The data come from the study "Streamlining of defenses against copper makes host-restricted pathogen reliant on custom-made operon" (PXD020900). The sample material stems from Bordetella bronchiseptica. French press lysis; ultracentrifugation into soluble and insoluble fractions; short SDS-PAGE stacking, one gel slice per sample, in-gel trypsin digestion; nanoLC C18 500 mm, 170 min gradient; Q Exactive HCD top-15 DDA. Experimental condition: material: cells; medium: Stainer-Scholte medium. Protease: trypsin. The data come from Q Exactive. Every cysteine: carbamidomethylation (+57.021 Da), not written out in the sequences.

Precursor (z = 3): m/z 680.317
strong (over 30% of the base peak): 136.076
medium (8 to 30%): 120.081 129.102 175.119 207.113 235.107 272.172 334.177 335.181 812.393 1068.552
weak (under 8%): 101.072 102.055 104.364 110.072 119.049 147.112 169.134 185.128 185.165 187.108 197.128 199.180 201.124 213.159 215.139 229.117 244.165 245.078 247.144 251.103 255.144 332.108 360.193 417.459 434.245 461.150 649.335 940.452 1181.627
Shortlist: {"YAYSEDEIKQYFTEPR": "high, 99%"}
Elemental formula: C93H131N21O31 | Calculated monoisotopic mass: 2037.9320 Da | Cleavages seen: 8 of 15 | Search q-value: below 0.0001 | Measured neutral mass: 2037.929 Da | Order not shown by the fragments: Y1-A2, Y3-E7, F12-E14
Peak labels: 101.072 is immonium Q; 102.055 is immonium E; 120.081 is immonium F; 136.076 is immonium Y; 175.119 is y1; 207.113 is a2; 235.107 is b2; 245.078 is internal ED; 251.103 is internal YS; 255.144 is y2-NH3; 272.172 is y2; 332.108 is internal SED; 461.150 is internal SEDE; 649.335 is y5; 812.393 is y6; 940.452 is y7; 1068.552 is y8; 1181.627 is y9